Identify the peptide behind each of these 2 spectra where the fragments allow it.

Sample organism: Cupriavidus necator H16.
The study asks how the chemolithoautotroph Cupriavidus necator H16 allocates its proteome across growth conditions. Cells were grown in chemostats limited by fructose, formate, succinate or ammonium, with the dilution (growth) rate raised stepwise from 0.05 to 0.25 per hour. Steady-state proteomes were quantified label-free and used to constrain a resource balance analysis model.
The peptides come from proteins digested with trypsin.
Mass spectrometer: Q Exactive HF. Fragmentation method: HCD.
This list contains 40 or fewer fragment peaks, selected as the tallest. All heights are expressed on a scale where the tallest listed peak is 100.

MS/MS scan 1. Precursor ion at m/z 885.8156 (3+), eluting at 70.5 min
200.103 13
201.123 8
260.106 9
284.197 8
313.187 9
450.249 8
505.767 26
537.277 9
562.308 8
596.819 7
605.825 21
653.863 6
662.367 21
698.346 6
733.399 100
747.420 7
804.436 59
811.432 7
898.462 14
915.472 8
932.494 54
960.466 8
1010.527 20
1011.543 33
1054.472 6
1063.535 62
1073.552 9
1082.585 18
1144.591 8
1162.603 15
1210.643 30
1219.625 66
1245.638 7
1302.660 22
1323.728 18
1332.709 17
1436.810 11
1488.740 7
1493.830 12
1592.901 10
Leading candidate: SIPSRDELIAQLLGVMQAPVSGFAR
Est. probability: 50%
Runners-up: SIPSRDELLAQLLGVMQAPVSGFAR (prob. 50%)
The I/L forms fit the peaks equally well.
Neutral mass: 2654.425 Da
Assignments (first sequence): {"internal AQ": 200.103, "b2+": 201.123, "internal MQ": 260.106, "internal LLG": 284.197, "internal IAQ": 313.187, "y4+": 450.249, "y5+": 537.277, "b11-H2O++": 596.819, "b11++": 605.825, "b12++": 662.367, "internal PSRDEL": 698.346, "y7+": 733.399, "b14++": 747.420, "y8+": 804.436, "b8+": 898.462, "y9-NH3+": 915.472, "y9+": 932.494, "b9+": 1011.543, "y10+": 1063.535, "b10+": 1082.585, "y11-H2O+": 1144.591, "y11+": 1162.603, "b11+": 1210.643, "y12+": 1219.625, "b12+": 1323.728, "y13+": 1332.709, "b13+": 1436.810, "b14+": 1493.830, "b15+": 1592.901}

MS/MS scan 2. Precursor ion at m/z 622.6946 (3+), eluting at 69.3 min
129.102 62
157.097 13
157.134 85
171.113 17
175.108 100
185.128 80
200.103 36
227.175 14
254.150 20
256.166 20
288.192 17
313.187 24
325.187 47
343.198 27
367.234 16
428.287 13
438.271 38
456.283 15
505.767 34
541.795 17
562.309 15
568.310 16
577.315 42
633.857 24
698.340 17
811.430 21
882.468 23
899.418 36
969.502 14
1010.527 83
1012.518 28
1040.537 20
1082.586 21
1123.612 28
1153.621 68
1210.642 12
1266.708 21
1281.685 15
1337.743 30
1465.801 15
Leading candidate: ALASIPSRDELIAQLLGV
Est. probability: 50%
Runners-up: ALASIPSRDELLAQLLGV (prob. 50%)
The I/L forms fit the peaks equally well.
Neutral mass: 1865.062 Da
Assignments (first sequence): {"y2-H2O+": 157.097, "a2+": 157.134, "internal LG": 171.113, "y2+": 175.108, "b2+": 185.128, "internal AQ": 200.103, "internal LI": 227.175, "b3+": 256.166, "y3+": 288.192, "internal IAQ": 313.187, "b4-H2O+": 325.187, "b4+": 343.198, "a5+": 428.287, "b5-H2O+": 438.271, "b5+": 456.283, "b11-H2O++": 568.310, "b11++": 577.315, "b12++": 633.857, "b10+": 1040.537, "b11+": 1153.621, "b12+": 1266.708, "b13+": 1337.743, "b14+": 1465.801}